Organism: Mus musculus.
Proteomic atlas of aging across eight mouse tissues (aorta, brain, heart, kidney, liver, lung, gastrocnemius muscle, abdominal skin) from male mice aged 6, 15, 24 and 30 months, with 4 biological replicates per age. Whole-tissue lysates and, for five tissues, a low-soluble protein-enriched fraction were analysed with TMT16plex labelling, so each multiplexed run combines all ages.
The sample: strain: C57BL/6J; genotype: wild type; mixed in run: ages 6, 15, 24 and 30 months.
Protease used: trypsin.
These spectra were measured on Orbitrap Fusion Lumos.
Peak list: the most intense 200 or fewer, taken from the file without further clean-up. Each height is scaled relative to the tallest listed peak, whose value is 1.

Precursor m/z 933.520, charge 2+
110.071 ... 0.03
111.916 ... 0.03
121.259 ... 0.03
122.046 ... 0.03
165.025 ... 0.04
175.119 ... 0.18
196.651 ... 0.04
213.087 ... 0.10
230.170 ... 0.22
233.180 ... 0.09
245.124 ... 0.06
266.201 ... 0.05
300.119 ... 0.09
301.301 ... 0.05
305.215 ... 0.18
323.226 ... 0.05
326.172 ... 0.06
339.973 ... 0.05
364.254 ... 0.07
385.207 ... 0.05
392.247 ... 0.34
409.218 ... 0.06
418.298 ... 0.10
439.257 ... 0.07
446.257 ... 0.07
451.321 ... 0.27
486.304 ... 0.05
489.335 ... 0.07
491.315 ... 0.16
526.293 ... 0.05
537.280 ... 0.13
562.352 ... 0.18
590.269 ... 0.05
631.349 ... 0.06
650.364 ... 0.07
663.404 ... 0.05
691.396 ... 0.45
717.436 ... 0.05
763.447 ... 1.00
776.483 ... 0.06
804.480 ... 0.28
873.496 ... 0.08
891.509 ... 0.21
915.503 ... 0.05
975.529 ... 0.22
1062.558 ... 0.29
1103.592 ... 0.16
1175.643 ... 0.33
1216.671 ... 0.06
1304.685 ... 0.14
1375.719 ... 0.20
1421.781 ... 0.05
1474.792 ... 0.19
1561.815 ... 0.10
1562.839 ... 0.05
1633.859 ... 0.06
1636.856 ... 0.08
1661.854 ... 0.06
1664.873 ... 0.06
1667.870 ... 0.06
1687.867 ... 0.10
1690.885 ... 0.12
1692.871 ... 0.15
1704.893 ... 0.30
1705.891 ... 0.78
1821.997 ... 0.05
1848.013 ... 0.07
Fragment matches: 175.119: y1; 409.218: y3; 537.280: y4; 650.364: y5; 763.447: y6; 975.529: y8; 1062.558: y9; 1175.643: y10; 1304.685: y11; 1375.719: y12; 1474.792: y13; 392.247: b1; 491.315: b2; 562.352: b3; 691.396: b4; 804.480: b5; 891.509: b6; 1103.592: b8; 1216.671: b9; 245.124: y2-NH3; 873.496: b6-H2O; 364.254: a1; 663.404: a4; 776.483: a5; 213.087: internal PD; 300.119: internal SPD; 326.172: internal PDL; 439.257: internal PDLI; 305.215: intact tag
Candidate: [+304.2071]-SVAEISPDLIQFSR
Match confidence: 99%
Theoretical neutral mass: 1865.0219 Da; Backbone bonds with an ion: 11 of 13; From protein: 2-Hydroxyacid oxidase 2 (Hao2, Q9NYQ2); Residues: 339-352; Protein's organism: Mus musculus; Measured neutral mass: 1865.025 Da